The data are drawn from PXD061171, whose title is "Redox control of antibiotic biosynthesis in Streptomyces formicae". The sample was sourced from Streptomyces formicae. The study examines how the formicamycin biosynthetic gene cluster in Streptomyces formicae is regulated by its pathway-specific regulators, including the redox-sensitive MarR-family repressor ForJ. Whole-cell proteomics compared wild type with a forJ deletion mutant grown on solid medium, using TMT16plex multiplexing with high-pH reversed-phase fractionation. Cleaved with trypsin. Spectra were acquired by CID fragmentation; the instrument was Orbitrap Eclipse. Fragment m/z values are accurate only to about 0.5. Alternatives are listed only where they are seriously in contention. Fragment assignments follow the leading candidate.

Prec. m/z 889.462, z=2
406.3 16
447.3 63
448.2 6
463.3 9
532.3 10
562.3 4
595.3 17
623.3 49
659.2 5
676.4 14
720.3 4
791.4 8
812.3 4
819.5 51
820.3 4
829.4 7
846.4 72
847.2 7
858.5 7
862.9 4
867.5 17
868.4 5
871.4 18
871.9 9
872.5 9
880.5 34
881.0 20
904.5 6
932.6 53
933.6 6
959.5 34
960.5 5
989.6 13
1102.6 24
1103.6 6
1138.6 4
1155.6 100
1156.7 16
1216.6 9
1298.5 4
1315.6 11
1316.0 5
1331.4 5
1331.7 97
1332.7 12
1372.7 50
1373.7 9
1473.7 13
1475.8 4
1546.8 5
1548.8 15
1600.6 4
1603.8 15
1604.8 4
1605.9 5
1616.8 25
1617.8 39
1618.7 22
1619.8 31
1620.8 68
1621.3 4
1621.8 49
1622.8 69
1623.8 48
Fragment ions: 447.3 [y5] | 562.3 [y6 +D] | 676.4 [y7 +N] | 846.4 [y9 +GI] | 959.5 [y10 +I] | 1155.6 [y12 +PV] | 1315.6 [y13 +C[Carbamidomethyl]] | 1372.7 [y14 +G] | 406.3 [b1 +[TMTpro]-T] | 463.3 [b2 +G] | 623.3 [b3 +C[Carbamidomethyl]] | 720.3 [b4 +P] | 819.5 [b5 +V] | 932.6 [b6 +I] | 989.6 [b7 +G] | 1102.6 [b8 +I] | 1216.6 [b9 +N] | 1331.7 [b10 +D] | 1475.8 [b12 +SG] | 1603.8 [b14 +GA] | 829.4 [y9-NH3] | 1138.6 [y12-NH3] | 1298.5 [y13-NH3] | 595.3 [a3] | 791.4 [a5] | 904.5 [a6] | 880.5 [precursor-H2O++] | 448.2 [y5 isotope] | 820.3 [b5 isotope] | 847.2 [y9 isotope] | 933.6 [b6 isotope] | 960.5 [y10 isotope] | 1103.6 [b8 isotope] | 1156.7 [y12 isotope] | 1332.7 [b10 isotope] | 1373.7 [y14 isotope] | 1604.8 [b14 isotope]
Rank 1: [TMTpro]-TGC[Carbamidomethyl]PVIGINDSGGAR
Certainty: 99%
Calculated monoisotopic mass: 1776.9113 Da | Bonds covered: 12 of 14 | Neutral mass: 1776.909 Da